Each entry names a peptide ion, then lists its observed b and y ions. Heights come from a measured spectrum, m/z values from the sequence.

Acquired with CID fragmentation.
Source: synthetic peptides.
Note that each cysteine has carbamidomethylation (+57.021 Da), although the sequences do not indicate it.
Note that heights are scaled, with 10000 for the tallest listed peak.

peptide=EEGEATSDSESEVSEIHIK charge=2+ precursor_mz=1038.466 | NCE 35
<peaks>
> [726.414]=10000 [y6]
> [1257.632]=8896 [y11]
> [1459.691]=7983 [y13]
> [909.424]=6538 [y17++]
> [825.483]=5732 [y7]
> [1560.739]=5322 [y14]
> [1372.659]=4700 [y12]
> [816.392]=4214 [y15++]
> [397.256]=3250 [y3]
> [510.340]=3247 [y4]
> [965.413]=2993 [b18++]
> [1170.600]=2664 [y10]
> [954.525]=2438 [y8]
> [1350.518]=2322 [b13]
> [1631.776]=2058 [y15]
> [1679.677]=1964 [b16]
> [780.873]=1721 [y14++]
> [819.300]=1630 [b8]
> [639.382]=1584 [y5]
> [1816.736]=1456 [b17]
> [1251.450]=1445 [b12]
> [880.913]=1202 [y16++]
> [1817.840]=1129 [y17]
> [973.945]=1031 [y18++]
> [1041.557]=953 [y9]
> [1566.593]=859 [b15]
> [906.332]=853 [b9]
> [617.241]=754 [b6]
> [730.349]=561 [y13++]
> [1437.550]=495 [b14]
> [1929.820]=492 [b18]
> [1122.407]=471 [b11]
> [704.273]=369 [b7]
> [516.194]=303 [b5]
> [445.157]=226 [b4]
> [629.320]=138 [y11++]
> [316.114]=124 [b3]
> [521.282]=114 [y9++]
> [1760.818]=85 [y16]
> [1035.375]=12 [b10]
</peaks>

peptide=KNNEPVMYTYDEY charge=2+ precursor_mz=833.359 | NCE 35
<peaks>
> [742.822]=10000 [b12++]
> [976.456]=5137 [b8]
> [813.392]=3372 [b7]
> [690.262]=3071 [y5]
> [682.352]=2262 [b6]
> [984.366]=1902 [y7]
> [1180.487]=1895 [y9]
> [853.325]=1798 [y6]
> [1077.503]=1713 [b9]
> [1240.567]=1494 [b10]
> [1355.594]=1190 [b11]
> [486.231]=1110 [b4]
> [539.255]=1089 [b9++]
> [678.300]=1031 [b11++]
> [589.214]=647 [y4]
> [407.200]=450 [b7++]
> [426.151]=266 [y3]
> [311.124]=224 [y2]
> [243.145]=164 [b2]
> [357.188]=116 [b3]
> [1083.434]=101 [y8]
> [1484.636]=75 [b12]
> [1537.615]=62 [y12]
</peaks>

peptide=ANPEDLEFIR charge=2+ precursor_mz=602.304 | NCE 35
<peaks>
> [509.764]=10000 [y8++]
> [1018.520]=1305 [y8]
> [564.314]=254 [y4]
> [435.271]=232 [y3]
> [792.425]=191 [y6]
> [186.087]=147 [b2]
> [1029.489]=133 [b9]
> [677.398]=132 [y5]
> [769.336]=119 [b7]
> [640.294]=102 [b6]
> [288.203]=73 [y2]
> [566.785]=69 [y9++]
> [916.405]=61 [b8]
> [921.468]=58 [y7]
> [527.210]=49 [b5]
> [412.183]=40 [b4]
> [175.119]=28 [y1]
> [283.140]=8 [b3]
> [461.237]=1 [y7++]
> [339.203]=1 [y5++]
</peaks>

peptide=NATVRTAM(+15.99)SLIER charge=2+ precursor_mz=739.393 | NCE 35
<peaks>
> [1303.667]=10000 [b12]
> [861.425]=6831 [b8]
> [617.362]=6440 [y5]
> [1174.625]=6064 [b11]
> [936.482]=4666 [y8]
> [542.305]=3257 [b5]
> [1061.541]=3247 [b10]
> [682.372]=3115 [y12++]
> [643.352]=1537 [b6]
> [646.853]=1407 [y11++]
> [530.330]=1357 [y4]
> [287.135]=1313 [b3]
> [835.434]=1310 [y7]
> [596.329]=1281 [y10++]
> [764.397]=1169 [y6]
> [304.162]=1105 [y2]
> [652.337]=1044 [b12++]
> [714.389]=1042 [b7]
> [948.457]=1028 [b9]
> [546.795]=1027 [y9++]
> [531.274]=998 [b10++]
> [417.246]=714 [y3]
> [587.816]=712 [b11++]
> [418.221]=539 [y7++]
> [357.698]=518 [b7++]
> [386.203]=419 [b4]
> [322.180]=219 [b6++]
> [1191.651]=201 [y10]
> [474.732]=197 [b9++]
> [431.216]=76 [b8++]
</peaks>

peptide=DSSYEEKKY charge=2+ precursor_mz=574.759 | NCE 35
<peaks>
> [517.245]=10000 [y8++]
> [484.222]=7261 [b8++]
> [473.729]=3284 [y7++]
> [567.314]=2607 [y4]
> [438.271]=2332 [y3]
> [696.356]=1715 [y5]
> [711.247]=1288 [b6]
> [182.081]=1249 [y1]
> [310.176]=1191 [y2]
> [859.420]=1088 [y6]
> [967.437]=1080 [b8]
> [839.342]=844 [b7]
> [946.452]=762 [y7]
> [430.213]=525 [y6++]
> [203.066]=505 [b2]
> [582.204]=210 [b5]
> [290.098]=191 [b3]
> [348.682]=58 [y5++]
</peaks>

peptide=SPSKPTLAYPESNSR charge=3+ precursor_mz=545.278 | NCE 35
<peaks>
> [689.321]=10000 [y6]
> [345.164]=9932 [y6++]
> [473.256]=6655 [b9++]
> [945.504]=4272 [b9]
> [426.696]=2834 [y7++]
> [782.441]=2251 [b8]
> [400.219]=1545 [b4]
> [463.226]=1096 [y4]
> [592.269]=941 [y5]
> [497.272]=818 [b5]
> [521.782]=688 [b10++]
> [852.385]=551 [y7]
> [391.724]=550 [b8++]
> [711.404]=442 [b7]
> [725.370]=435 [y13++]
> [586.303]=337 [b11++]
> [629.819]=233 [b12++]
> [376.194]=225 [y3]
> [686.841]=224 [b13++]
> [462.215]=202 [y8++]
> [185.092]=116 [b2]
> [272.124]=97 [b3]
> [617.807]=91 [y11++]
> [262.151]=90 [y2]
> [923.422]=74 [y8]
> [598.320]=67 [b6]
> [356.205]=64 [b7++]
> [569.280]=34 [y10++]
> [773.897]=27 [y14++]
> [175.119]=27 [y1]
> [200.613]=22 [b4++]
> [296.638]=21 [y5++]
> [232.117]=12 [y4++]
> [249.140]=9 [b5++]
</peaks>

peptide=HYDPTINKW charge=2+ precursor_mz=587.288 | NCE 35
<peaks>
> [758.420]=10000 [y6]
> [485.243]=8862 [b8++]
> [416.156]=8262 [b3]
> [727.341]=6475 [b6]
> [969.479]=5566 [b8]
> [841.384]=4734 [b7]
> [301.130]=4250 [b2]
> [873.446]=3481 [y7]
> [205.097]=2605 [y1]
> [560.319]=1920 [y4]
> [614.257]=1908 [b5]
> [447.235]=1682 [y3]
> [1036.510]=1559 [y8]
> [513.209]=1460 [b4]
> [333.192]=1227 [y2]
> [421.196]=879 [b7++]
> [437.227]=667 [y7++]
> [364.174]=593 [b6++]
> [661.367]=289 [y5]
> [331.187]=126 [y5++]
> [257.108]=60 [b4++]
</peaks>

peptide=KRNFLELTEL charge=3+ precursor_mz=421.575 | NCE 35
<peaks>
> [566.311]=10000 [b9++]
> [501.790]=1304 [b8++]
> [132.102]=688 [y1]
> [451.266]=231 [b7++]
> [261.145]=111 [y2]
> [475.276]=57 [y4]
> [362.192]=47 [y3]
> [330.203]=27 [b5++]
> [604.319]=18 [y5]
> [659.399]=12 [b5]
> [200.127]=11 [b3++]
> [546.315]=9 [b4]
> [285.203]=9 [b2]
> [788.441]=9 [b6]
> [143.105]=7 [b2++]
> [717.403]=2 [y6]
> [901.525]=2 [b7]
> [1002.573]=1 [b8]
</peaks>